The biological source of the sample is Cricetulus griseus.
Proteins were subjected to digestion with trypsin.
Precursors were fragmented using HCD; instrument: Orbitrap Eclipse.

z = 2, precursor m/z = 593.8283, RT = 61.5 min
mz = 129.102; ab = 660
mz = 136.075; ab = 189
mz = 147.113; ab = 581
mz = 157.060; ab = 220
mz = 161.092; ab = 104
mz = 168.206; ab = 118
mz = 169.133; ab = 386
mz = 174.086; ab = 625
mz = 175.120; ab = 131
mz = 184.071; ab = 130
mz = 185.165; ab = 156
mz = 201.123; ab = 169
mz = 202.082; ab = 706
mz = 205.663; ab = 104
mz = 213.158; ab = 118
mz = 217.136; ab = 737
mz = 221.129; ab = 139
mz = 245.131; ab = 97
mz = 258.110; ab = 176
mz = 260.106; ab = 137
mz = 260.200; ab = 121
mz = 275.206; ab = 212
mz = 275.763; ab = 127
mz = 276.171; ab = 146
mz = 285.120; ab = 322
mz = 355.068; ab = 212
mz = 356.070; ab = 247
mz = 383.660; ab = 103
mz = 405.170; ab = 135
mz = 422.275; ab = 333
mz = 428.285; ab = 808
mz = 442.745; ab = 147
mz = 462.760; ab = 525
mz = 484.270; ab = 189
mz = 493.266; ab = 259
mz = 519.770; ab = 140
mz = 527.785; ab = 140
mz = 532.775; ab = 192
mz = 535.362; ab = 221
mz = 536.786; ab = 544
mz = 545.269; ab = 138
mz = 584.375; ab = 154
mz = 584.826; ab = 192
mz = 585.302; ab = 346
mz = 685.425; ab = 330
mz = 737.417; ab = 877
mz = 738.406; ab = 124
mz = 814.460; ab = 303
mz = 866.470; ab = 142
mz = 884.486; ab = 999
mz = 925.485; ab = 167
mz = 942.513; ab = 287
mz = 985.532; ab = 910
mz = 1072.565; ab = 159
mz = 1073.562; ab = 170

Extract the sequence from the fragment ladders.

The precursor m/z of 593.8283 at charge 2+ translates to a neutral mass of 1185.642 Da.

y series, read from the C-terminus, beginning at water plus a proton (19.018):
y1 147.113: +128.095 = K
y2 260.200: +113.087 = L/I
y4 428.285: +168.085 = a mass that would fit A + P
y(n) 584.375: +156.090 = a mass that would fit R, or G + V
y(n) 685.425: +101.050 = T
y(n) 814.460: +129.035 = E
y(n) 942.513: +128.053 = Q
y(n) 1073.562: +131.049 = M
Final y -> MH+: 113.09 = L/I

The steps fix LMQET(156.090 Da)(168.085 Da)LK, where a mass stands for residues that they leave open. Mass does not tell L from I, so L stands for either.

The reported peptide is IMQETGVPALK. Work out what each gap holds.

- GV: calculated 156.090, observed 156.090
- PA: calculated 168.090, observed 168.085
Its calculated mass is 1185.643 Da, and the precursor gives 1185.642.

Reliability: very high
Annotation: 147.113 y1, 260.200 y2, 428.285 y4, 584.375 y6, 685.425 y7, 814.460 y8, 942.513 y9, 1073.562 y10, 245.131 b2, 129.102 y1-H2O, 925.485 y9-NH3, 462.760 y9-H2O²⁺, 217.136 a2, 584.826 parent-H2O²⁺
Probably mixed in: NSTFSDIFKK (2+), giving 202.082 b2, 275.206 y2, 422.275 y3, 535.362 y4, 737.417 y6, 884.486 y7, 985.532 y8, 1072.565 y9